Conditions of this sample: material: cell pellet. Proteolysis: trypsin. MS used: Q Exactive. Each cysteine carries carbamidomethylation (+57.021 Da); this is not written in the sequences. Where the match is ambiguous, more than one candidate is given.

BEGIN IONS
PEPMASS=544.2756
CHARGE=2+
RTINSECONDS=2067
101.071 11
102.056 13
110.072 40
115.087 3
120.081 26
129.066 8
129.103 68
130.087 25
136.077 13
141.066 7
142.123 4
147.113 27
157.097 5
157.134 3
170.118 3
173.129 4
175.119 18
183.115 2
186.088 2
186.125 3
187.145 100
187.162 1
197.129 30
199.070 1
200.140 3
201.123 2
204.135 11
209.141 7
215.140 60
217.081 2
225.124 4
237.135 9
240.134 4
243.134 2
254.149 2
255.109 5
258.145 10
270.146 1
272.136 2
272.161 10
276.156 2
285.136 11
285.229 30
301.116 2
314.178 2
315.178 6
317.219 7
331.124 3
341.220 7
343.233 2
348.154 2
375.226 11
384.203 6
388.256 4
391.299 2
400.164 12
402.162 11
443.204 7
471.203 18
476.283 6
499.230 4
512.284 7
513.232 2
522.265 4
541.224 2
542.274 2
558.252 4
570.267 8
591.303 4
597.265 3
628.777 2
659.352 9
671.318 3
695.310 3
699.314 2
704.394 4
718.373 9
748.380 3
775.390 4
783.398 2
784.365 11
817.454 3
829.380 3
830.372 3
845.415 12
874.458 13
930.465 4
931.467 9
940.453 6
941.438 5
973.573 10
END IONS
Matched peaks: 147.113 [y1]; 276.156 [y2]; 375.226 [y3]; 512.284 [y4]; 659.352 [y5]; 845.415 [y7]; 243.134 [b2]; 941.438 [b8]; 129.103 [y1-H2O]; 130.087 [y1-NH3]; 258.145 [y2-H2O]; 225.124 [b2-H2O]; 558.252 [b5-H2O]; 695.310 [b6-H2O]; 102.056 [a1]; 215.140 [a2]; 384.203 [int FHV]; 400.164 [int DFH]; 471.203 [int ADFH]; 499.230 [int DFHV]; 110.072 [immonium H]; 120.081 [immonium F]
What it could be: {"ELADFHVEK": "near certain"}
Modified residues: none; Formula: C49H74N12O16; Monoisotopic mass: 1086.5346 Da; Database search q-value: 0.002; Source protein: Tetratricopeptide repeat protein (FUT82_15070, A0A0B7GWD4); Observed mass: 1086.537 Da